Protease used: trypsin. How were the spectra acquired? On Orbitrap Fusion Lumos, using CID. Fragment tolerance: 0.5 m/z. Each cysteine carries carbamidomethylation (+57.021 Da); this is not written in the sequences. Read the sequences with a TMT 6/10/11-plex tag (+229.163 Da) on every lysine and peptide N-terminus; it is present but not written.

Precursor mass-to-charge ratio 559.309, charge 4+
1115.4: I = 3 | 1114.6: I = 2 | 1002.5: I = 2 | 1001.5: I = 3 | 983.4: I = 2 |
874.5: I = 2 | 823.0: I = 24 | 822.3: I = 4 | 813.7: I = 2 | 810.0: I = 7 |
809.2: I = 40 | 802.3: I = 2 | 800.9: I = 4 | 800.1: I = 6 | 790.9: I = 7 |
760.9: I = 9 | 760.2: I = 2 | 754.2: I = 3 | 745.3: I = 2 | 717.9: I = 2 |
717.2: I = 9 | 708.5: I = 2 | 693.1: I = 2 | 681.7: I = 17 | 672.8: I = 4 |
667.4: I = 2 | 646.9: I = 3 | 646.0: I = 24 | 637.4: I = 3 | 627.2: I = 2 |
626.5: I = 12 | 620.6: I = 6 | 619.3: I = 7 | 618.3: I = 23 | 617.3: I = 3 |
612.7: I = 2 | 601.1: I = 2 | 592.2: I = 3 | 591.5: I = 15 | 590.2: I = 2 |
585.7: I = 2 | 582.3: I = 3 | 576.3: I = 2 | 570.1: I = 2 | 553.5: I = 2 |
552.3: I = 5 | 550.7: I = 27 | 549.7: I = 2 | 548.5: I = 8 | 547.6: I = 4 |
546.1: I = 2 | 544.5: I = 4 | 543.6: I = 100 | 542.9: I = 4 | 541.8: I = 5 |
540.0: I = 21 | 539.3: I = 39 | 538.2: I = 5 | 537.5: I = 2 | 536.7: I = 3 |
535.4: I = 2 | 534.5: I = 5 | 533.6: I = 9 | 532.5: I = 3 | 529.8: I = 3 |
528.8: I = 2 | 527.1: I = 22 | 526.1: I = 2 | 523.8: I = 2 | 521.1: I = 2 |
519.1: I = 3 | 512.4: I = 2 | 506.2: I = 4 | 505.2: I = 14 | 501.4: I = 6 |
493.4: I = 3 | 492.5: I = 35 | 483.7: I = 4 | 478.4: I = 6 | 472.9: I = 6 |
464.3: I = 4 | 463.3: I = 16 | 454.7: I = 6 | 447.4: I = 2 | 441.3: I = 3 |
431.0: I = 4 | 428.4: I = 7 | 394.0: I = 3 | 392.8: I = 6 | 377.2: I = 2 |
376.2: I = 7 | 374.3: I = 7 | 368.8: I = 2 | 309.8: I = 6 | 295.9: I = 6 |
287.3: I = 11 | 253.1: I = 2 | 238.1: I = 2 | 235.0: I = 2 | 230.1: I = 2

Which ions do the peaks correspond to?
376.2 [y(1)]; 463.3 [y(2)]; 646.0 [y(10) 2+]; 681.7 [y(11) 2+]; 717.2 [y(12) 2+]; 809.2 [y(14) 2+]; 539.3 [y(14) 3+]; 505.2 [b(2)]; 618.3 [b(3)]; 1001.5 [b(8)]; 1114.6 [b(9)]; 626.5 [b(10) 2+]; 492.5 [y(7) 2+ or b(8)-H2O 2+]; 591.5 [b(15) 3+ or y(3)]; 464.3 [y(2) isotope]; 506.2 [b(2) isotope]; 619.3 [b(3) isotope]; 1002.5 [b(8) isotope]

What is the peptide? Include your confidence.
M(ox)QLPSAAGLHPTGHQSK, confident

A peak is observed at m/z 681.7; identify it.
Peak at m/z 681.7, assigned y(11) 2+: the last 11 residues (AGLHPTGHQSK), charge 2+.

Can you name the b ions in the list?
b2, b3, b8, b9 and b10.

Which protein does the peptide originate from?
Ribosome biogenesis regulatory protein homolog (RRS1, Q15050), residues 199 to 215.

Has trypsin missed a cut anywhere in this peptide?
It has none.